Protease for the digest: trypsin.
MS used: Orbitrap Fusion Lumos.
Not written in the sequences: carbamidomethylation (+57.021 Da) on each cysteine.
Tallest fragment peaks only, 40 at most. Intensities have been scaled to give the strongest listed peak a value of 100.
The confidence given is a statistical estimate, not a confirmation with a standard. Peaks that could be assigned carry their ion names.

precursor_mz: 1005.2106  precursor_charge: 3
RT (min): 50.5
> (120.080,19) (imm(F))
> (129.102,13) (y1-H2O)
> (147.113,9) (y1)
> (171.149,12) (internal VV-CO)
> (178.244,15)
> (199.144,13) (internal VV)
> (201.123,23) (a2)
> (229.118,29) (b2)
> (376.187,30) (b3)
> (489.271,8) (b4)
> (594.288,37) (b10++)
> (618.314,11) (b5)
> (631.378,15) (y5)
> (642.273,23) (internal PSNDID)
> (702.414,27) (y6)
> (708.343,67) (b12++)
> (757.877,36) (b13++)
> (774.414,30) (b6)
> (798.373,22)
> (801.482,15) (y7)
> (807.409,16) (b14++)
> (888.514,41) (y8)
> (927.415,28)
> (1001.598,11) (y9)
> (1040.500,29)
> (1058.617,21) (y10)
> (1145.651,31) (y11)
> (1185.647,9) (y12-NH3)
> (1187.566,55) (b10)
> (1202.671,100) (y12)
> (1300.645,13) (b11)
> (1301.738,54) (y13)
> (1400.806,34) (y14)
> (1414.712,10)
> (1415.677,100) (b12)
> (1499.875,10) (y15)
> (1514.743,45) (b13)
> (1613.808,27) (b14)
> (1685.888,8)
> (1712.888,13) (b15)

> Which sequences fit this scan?
1. DLFLERPSNDIDVVVVGSGISVANELKK, probability 99%

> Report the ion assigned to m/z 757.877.
What appears at m/z 757.877 is b13++, namely the first 13 residues (DLFLERPSNDIDV), charge 2+.